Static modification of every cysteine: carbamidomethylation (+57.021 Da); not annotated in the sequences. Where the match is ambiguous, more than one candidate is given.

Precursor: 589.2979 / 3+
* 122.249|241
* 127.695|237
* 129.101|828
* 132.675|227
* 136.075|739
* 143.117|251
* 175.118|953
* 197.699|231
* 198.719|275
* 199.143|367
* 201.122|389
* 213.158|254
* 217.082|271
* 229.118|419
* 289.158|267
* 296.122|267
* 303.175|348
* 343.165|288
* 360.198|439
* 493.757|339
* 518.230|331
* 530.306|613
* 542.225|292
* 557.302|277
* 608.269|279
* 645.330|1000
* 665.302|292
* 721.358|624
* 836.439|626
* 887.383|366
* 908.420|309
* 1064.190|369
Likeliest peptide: GLHQDGLADTLDGLAGGR, good, 90%
Calculated mass: 1764.8755 Da
Precursor mass error: -2.0 ppm
Matched intensity: 34%
Cleavages seen: 7 of 17
Protein's organism: Nitrospira moscoviensis
Precursor neutral mass: 1764.872 Da
Annotation:
* 122.249|241 = ?
* 127.695|237 = ?
* 129.101|828 = ?
* 132.675|227 = ?
* 136.075|739 = ?
* 143.117|251 = a2
* 175.118|953 = y1
* 197.699|231 = ?
* 198.719|275 = ?
* 199.143|367 = ?
* 201.122|389 = ?
* 213.158|254 = ?
* 217.082|271 = ?
* 229.118|419 = ?
* 289.158|267 = y3
* 296.122|267 = ?
* 303.175|348 = ?
* 343.165|288 = ?
* 360.198|439 = y4
* 493.757|339 = ?
* 518.230|331 = ?
* 530.306|613 = y6
* 542.225|292 = ?
* 557.302|277 = ?
* 608.269|279 = b6
* 645.330|1000 = y7
* 665.302|292 = ?
* 721.358|624 = b7
* 836.439|626 = ?
* 887.383|366 = ?
* 908.420|309 = ?
* 1064.190|369 = ?

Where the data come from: Species: Nitrospira moscoviensis. Experimental condition: run type: fraction series; strain: M-1; genome: NZ_CP011801.1; material: cells; medium: NOB mineral salts medium with nitrite; setting: membrane bioreactor, steady state; extract: soluble protein fraction, high pH reversed-phase fractionated; fraction: high pH fraction 8. Enzymatic digestion was performed using trypsin. The experiment used Q Exactive as its mass spectrometer.